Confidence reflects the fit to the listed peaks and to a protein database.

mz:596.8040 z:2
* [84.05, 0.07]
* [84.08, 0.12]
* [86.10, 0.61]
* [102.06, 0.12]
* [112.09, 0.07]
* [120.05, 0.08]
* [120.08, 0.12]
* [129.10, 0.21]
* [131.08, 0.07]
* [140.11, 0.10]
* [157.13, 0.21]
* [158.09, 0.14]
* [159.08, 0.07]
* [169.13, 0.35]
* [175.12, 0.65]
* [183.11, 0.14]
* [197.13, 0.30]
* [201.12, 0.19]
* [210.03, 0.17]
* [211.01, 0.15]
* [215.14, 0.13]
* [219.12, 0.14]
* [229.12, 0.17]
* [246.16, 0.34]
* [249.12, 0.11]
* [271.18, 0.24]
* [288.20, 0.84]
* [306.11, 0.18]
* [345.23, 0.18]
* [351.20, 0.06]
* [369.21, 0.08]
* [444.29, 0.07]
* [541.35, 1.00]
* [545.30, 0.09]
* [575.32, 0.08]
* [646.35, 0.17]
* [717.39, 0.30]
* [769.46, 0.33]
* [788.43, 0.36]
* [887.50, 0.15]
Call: SAM(ox)VAAATLADR - confident
Chemical formula: C48H85N15O18S | Intensity explained: 32% | Species: Mycolicibacterium smegmatis | Neutral mass: 1191.593 Da | Specificity: one end was not made by the enzyme
Ions assigned: {"L/I immonium": 86.10, "R-NH3 immonium": 112.09, "a_2": 131.08, "y_1-NH3": 158.09, "b_2": 159.08, "y_1": 175.12, "b_3": 306.11, "y_5": 575.32, "y_6": 646.35, "y_7": 717.39, "y_8": 788.43, "y_9": 887.50}

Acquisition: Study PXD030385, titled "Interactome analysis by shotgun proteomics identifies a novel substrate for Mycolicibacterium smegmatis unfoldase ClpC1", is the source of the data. The biological source of the sample is Mycolicibacterium smegmatis MC2 155. Conditions of this sample: strain: MC2155; treatment: anti-FLAG co-immunoprecipitation. The peptides result from digestion with trypsin. Mass spectrometer: Q Exactive.